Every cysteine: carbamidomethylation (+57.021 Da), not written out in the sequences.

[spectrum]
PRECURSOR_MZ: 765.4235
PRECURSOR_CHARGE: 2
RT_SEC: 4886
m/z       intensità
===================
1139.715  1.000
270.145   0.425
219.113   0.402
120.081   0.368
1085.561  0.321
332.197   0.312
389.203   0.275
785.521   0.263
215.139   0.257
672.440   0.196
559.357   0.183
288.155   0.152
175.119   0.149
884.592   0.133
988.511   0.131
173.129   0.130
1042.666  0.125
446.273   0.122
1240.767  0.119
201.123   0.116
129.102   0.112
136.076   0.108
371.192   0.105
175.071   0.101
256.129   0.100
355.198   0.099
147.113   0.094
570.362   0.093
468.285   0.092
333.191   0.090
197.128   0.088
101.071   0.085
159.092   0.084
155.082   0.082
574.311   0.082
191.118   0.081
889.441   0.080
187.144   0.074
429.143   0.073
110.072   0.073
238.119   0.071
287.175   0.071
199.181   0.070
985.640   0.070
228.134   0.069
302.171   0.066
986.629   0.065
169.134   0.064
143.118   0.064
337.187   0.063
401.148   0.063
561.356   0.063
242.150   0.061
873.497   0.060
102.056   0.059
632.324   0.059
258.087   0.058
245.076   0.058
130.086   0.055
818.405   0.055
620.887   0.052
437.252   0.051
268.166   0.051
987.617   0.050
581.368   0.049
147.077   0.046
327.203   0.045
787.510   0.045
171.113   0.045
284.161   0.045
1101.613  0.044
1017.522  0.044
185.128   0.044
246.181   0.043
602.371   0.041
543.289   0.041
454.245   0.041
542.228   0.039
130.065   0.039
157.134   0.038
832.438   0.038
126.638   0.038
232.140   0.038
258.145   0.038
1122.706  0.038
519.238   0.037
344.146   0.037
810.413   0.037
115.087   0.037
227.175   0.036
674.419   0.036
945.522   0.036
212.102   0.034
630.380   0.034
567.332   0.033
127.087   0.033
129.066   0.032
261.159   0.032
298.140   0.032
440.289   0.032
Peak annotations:
147.113,y1
519.238,y4
632.324,y5
818.405,y6
889.441,y7
988.511,y8
1085.561,y9
543.289,y9++
219.113,b2
332.197,b3
129.102,y1-H2O
130.086,y1-NH3
258.145,y2-H2O
191.118,a2
268.166,internal-PVA
454.245,internal-PVAW
567.332,internal-PVAWL
101.071,imm Q
102.056,imm E
120.081,imm F
159.092,imm W
Shortlist:
1. FALLPVAWLQDEK, 99%
Modifications: none
Chemical formula: C74H112N16O19
Calculated mass: 1528.8290 Da
Cleavages seen: 9 of 12
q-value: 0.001
Protein match: Tyrosine-protein phosphatase non-receptor type 21 (Ptpn21, Q62136)
Residues: 167-179
Protein's organism: Mus musculus
Precursor neutral mass: 1528.832 Da
Residues the ladder does not order: F1-A2, Q10-E12

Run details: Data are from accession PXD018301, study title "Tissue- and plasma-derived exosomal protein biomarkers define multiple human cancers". Organisms in this study: Homo sapiens and Mus musculus. Sample conditions: strain: 4T1 (breast cancer cell line); material: exosomes from cell culture supernatant; extract: sequential ultracentrifugation, tryptic digest. The digestion used trypsin. The technique used to fragment the peptides was HCD.